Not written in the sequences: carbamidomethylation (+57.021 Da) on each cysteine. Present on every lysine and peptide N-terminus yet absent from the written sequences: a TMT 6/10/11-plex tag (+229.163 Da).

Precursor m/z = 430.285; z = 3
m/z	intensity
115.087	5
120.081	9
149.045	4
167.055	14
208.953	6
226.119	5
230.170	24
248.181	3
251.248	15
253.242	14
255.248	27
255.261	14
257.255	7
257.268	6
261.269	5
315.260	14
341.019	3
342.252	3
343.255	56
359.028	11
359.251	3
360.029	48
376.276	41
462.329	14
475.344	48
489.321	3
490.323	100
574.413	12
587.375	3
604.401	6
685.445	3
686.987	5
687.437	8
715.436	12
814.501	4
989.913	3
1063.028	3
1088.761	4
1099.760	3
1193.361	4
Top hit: LFPQVVK
P(correct): 0.99
Formula: C57[13C]8H107N11[15N]2O13
Calculated monoisotopic mass: 1287.8320 Da
Intensity explained: 62%
Bond coverage: 6 of 6
Measured neutral mass: 1287.833 Da
Marked peaks: 120.081 is imm. F, 226.119 is int. PQ, 230.170 is tag ion, 315.260 is a1, 343.255 is b1, 359.251 is y1-NH3, 376.276 is y1, 462.329 is a2, 475.344 is y2, 490.323 is b2, 574.413 is y3, 587.375 is b3, 685.445 is y4-NH3, 687.437 is a4, 715.436 is b4, 814.501 is b5

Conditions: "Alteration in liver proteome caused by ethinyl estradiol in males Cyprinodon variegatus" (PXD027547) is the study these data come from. Sample: Cyprinodon variegatus. Sample conditions: run type: fraction series; material: liver; sex: male; TMT mix: 5 ethinyl estradiol 100 ng/L pools and 5 solvent control (DMSO) pools; time: 7 days exposure. Protease for the digest: trypsin. Spectra from LTQ Orbitrap Elite.